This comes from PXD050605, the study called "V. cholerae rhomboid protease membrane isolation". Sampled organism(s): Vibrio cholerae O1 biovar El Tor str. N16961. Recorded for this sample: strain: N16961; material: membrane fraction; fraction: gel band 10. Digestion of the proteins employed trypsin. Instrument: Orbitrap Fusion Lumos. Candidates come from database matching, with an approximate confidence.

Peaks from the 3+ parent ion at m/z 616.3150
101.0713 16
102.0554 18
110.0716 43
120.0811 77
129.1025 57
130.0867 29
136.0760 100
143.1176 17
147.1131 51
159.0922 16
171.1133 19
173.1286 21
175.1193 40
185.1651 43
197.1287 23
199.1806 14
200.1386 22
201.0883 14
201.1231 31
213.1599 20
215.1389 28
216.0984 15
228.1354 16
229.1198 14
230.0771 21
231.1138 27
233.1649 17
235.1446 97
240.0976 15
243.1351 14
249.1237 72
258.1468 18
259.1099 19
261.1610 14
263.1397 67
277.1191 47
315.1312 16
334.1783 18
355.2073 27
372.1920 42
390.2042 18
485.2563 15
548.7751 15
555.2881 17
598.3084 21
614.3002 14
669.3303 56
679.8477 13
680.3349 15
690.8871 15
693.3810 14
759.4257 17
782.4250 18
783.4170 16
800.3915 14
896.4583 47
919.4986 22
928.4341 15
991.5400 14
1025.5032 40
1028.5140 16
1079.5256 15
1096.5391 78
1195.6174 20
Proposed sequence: EFLVYVAENINAEHAK (near certain)
PTMs: none | Calculated monoisotopic mass: 1845.9261 Da | Mass error: -1.6 ppm | Intensity explained: 74% | Bonds covered: 12 of 15 | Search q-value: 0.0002 | Source protein: ParB family protein (VC_A1114, Q9KKJ3) | Position in protein: 126-141 | Taxon: Vibrio cholerae
Ion assignments:
| m/z | ion |
|---|---|
| 102.0554 | a1 |
| 110.0716 | H immonium |
| 120.0811 | F immonium |
| 129.1025 | y1-H2O |
| 130.0867 | y1-NH3 |
| 136.0760 | Y immonium |
| 143.1176 | VA-CO internal |
| 147.1131 | y1 |
| 171.1133 | VA internal |
| 185.1651 | LV-CO internal |
| 200.1386 | y2-H2O |
| 201.0883 | AE internal |
| 201.1231 | y2-NH3 |
| 213.1599 | LV internal |
| 228.1354 | NI internal |
| 233.1649 | FL-CO internal |
| 235.1446 | VY-CO internal |
| 249.1237 | a2 |
| 259.1099 | b2-H2O |
| 261.1610 | FL internal |
| 263.1397 | VY internal |
| 277.1191 | b2 |
| 315.1312 | AEN internal |
| 334.1783 | YVA internal |
| 355.2073 | y3 |
| 372.1920 | b3-H2O |
| 390.2042 | b3 |
| 548.7751 | y10++ |
| 555.2881 | y5 |
| 598.3084 | y11++ |
| 669.3303 | y6 |
| 679.8477 | y12++ |
| 782.4250 | y7 |
| 896.4583 | y8 |
| 1025.5032 | y9 |
| 1079.5256 | y10-NH3 |
| 1096.5391 | y10 |
| 1195.6174 | y11 |